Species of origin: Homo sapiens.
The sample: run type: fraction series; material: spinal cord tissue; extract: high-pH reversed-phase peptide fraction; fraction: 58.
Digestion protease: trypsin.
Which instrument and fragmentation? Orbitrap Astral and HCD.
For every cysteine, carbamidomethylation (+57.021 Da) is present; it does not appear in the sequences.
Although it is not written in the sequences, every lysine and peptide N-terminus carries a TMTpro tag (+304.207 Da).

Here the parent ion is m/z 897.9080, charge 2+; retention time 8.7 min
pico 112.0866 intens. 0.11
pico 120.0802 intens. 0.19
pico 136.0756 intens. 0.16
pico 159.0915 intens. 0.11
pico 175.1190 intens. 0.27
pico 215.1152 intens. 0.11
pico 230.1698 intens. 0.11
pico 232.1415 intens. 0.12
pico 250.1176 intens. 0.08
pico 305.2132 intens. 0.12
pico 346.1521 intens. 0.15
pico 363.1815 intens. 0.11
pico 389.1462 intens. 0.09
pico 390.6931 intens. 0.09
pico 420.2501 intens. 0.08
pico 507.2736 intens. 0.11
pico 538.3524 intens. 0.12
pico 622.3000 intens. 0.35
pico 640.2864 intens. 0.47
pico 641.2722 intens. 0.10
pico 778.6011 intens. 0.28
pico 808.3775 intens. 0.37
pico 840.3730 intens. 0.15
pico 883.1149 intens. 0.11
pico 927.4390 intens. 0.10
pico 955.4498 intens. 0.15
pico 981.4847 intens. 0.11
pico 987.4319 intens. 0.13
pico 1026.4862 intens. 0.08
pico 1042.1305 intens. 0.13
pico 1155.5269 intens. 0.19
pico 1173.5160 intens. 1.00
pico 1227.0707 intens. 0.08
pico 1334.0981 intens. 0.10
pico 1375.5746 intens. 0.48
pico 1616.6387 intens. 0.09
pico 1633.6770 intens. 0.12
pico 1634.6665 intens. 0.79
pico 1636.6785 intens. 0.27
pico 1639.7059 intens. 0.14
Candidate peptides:
1. DSDWFAENYMGR | 99%
Mods: only the fixed ones
Elemental formula: C73[13C]7H112N18[15N]2O25S
Monoisotopic mass: 1793.8004 Da
Precursor mass error: +0.6 ppm
Cleavages seen: 10 of 11
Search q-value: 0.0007
Peak annotations:
175.1190 → y1
232.1415 → y2
363.1815 → y3
640.2864 → y5
840.3730 → y7
987.4319 → y8
1173.5160 → y9
1375.5746 → y11
507.2736 → b2
622.3000 → b3
808.3775 → b4
955.4498 → b5
1026.4862 → b6
1155.5269 → b7
215.1152 → y2-NH3
346.1521 → y3-NH3
389.1462 → internal SDW
112.0866 → Imm-R-NH3
120.0802 → Imm-F
136.0756 → Imm-Y
159.0915 → Imm-W
305.2132 → cleaved tag